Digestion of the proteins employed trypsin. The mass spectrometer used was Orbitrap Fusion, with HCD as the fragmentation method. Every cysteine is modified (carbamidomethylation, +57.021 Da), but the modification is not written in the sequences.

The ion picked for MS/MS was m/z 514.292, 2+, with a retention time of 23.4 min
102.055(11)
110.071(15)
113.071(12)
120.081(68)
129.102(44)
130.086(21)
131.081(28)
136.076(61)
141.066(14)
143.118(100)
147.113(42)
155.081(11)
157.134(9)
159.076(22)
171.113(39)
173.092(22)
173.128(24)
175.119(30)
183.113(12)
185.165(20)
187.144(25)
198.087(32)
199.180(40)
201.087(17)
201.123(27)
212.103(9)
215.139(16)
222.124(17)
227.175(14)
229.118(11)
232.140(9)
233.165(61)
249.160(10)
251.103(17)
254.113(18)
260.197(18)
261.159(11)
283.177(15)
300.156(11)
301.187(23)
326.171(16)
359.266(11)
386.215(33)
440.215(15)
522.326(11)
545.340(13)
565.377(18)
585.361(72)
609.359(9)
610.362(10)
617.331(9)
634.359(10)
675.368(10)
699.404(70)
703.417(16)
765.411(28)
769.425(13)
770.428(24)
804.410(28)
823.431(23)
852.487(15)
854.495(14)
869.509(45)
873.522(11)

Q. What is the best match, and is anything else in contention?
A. GTGINPEVIK [99%]

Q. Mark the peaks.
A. 102.055 -> E immonium, 129.102 -> y1-H2O, 130.086 -> y1-NH3, 131.081 -> a2, 141.066 -> b2-H2O, 147.113 -> y1, 159.076 -> b2, 198.087 -> b3-H2O, 260.197 -> y2, 326.171 -> internal-PEV, 359.266 -> y3, 440.215 -> internal-NPEV, 585.361 -> y5, 699.404 -> y6, 852.487 -> y8-NH3, 869.509 -> y8

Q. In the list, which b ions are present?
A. b2.